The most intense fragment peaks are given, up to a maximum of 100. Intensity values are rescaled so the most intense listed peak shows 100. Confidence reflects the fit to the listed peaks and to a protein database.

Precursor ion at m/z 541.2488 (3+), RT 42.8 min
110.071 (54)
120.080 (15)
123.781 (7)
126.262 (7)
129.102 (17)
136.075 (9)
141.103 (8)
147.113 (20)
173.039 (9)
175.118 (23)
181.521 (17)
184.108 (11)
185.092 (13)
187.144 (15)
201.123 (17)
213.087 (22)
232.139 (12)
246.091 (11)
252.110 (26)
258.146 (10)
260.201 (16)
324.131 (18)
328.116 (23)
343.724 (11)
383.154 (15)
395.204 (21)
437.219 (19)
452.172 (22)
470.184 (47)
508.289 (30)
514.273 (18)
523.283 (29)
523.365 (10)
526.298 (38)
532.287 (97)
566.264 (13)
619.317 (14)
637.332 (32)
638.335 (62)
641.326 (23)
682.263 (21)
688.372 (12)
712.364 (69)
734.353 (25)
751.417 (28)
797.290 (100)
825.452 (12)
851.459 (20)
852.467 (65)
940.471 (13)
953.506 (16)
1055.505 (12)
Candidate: HNMSPDDIADHLEK
Match confidence: almost certain, 99%
PTMs: none
Bond coverage: 10 of 13
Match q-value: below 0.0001
Neutral mass: 1620.725 Da
Residues the ladder does not order: H1-N2, H11-E13
Fragment annotation:
mz,ion
147.113,y1 +K
526.298,y4 +HLE
641.326,y5 +D
712.364,y6 +A
825.452,y7 +I
940.471,y8 +D
1055.505,y9 +D
252.110,b2 +HN
383.154,b3 +M
470.184,b4 +S
682.263,b6 +PD
797.290,b7 +D
129.102,y1-H2O
258.146,y2-H2O
508.289,y4-H2O
452.172,b4-H2O
185.092,internal SP
213.087,internal PD
246.091,internal NM
324.131,internal ADH
328.116,internal PDD
110.071,immonium H

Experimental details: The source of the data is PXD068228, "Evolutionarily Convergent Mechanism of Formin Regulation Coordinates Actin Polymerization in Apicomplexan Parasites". The sample derives from Toxoplasma gondii ME49. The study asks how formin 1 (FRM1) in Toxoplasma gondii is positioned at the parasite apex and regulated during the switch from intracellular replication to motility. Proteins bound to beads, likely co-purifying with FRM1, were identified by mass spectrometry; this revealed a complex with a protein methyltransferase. Sample conditions: strain: ME49; extract: in-gel tryptic digest. The digest was prepared with trypsin. Instrument | Orbitrap Eclipse.